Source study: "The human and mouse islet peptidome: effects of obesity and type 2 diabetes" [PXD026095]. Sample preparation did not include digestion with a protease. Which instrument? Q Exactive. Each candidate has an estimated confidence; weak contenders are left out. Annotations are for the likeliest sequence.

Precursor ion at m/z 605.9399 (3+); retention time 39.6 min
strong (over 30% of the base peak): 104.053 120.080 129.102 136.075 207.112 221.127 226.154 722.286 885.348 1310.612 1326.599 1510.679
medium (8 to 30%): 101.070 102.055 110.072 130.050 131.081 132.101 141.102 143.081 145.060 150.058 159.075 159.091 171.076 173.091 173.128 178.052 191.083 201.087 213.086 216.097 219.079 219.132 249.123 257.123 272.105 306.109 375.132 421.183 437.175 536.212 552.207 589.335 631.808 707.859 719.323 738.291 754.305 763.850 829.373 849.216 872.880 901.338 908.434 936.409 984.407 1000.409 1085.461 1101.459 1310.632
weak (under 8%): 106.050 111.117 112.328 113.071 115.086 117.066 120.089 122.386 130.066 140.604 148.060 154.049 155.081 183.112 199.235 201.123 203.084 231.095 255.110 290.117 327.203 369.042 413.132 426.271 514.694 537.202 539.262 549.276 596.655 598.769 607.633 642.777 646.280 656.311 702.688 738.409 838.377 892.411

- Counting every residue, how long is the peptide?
  Peptide length = 15 residues.

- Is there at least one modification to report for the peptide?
  Yes, it has oxidation on M3.

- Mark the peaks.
  * 102.055 = imm E
* 104.053 = imm M
* 131.081 = a2
* 136.075 = imm Y
* 150.058 = y1
* 159.075 = b2
* 159.091 = imm W
* 306.109 = b3
* 421.183 = y3
* 536.212 = y4
* 598.769 = y9-NH3 2+
* 722.286 = y5
* 829.373 = y13 2+
* 872.880 = y14 2+
* 885.348 = y6
* 984.407 = y7
* 1085.461 = y8
* 1310.612 = y10
* 1510.679 = y12

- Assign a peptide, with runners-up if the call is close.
  * ASM(ox)AEPKTVYWDRDM | 0.85
* ASMAEP(ox)KTVYWDRDM | 0.10
The fragments leave the site open.

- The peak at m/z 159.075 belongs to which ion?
  At m/z 159.075 the ion is b2, which denotes the first 2 residues (AS), charge 1+.

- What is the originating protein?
  Beta-2-microglobulin (B2m, P01887, Mus musculus), residues 105 to 119.

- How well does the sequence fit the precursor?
  Expected m/z 605.9395; deviation +0.6 ppm.

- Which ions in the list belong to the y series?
  y1, y3, y4, y5, y6, y7, y8, y10, y12, y13 and y14.